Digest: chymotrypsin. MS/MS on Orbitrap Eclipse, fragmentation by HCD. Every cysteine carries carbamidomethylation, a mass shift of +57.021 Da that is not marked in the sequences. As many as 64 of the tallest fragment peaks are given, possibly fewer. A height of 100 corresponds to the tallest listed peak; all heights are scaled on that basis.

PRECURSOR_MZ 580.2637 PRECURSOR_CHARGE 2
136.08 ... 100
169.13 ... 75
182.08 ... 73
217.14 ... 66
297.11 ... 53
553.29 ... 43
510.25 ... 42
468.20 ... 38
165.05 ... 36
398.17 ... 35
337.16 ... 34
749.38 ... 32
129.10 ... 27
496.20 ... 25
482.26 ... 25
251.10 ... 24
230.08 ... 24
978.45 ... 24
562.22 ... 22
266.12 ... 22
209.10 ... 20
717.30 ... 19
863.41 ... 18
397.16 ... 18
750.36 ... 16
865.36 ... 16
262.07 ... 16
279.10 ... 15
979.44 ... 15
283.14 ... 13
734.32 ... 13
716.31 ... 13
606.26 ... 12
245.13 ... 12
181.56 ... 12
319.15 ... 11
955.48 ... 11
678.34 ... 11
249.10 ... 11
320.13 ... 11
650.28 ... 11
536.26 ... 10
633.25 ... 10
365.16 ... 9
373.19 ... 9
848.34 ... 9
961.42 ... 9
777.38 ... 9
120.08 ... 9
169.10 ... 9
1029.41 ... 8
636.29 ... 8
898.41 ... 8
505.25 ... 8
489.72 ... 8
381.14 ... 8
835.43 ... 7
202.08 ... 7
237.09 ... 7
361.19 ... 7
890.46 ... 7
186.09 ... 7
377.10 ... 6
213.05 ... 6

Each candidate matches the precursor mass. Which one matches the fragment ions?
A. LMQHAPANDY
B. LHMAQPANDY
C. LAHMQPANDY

A, that is, LMQHAPANDY. The b and y ion matches total 11 for A, 7 for B and 7 for C.

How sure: 99%
Peak identities: 136.08 imm Y; 169.10 int. AP; 182.08 y1; 186.09 int. AN; 202.08 int. ND-CO; 209.10 int. HA; 217.14 a2; 230.08 int. ND; 245.13 b2; 266.12 int. QH; 279.10 y2-H2O; 283.14 int. PAN; 297.11 y2; 337.16 int. QHA; 373.19 b3; 397.16 int. MQH; 398.17 int. PAND; 468.20 int. MQHA; 482.26 a4; 489.72 b9(2+); 510.25 b4; 562.22 y5-NH3; 633.25 y6-NH3; 650.28 y6; 678.34 b6; 749.38 b7; 863.41 b8; 961.42 b9-NH3; 978.45 b9; 1029.41 y9-NH3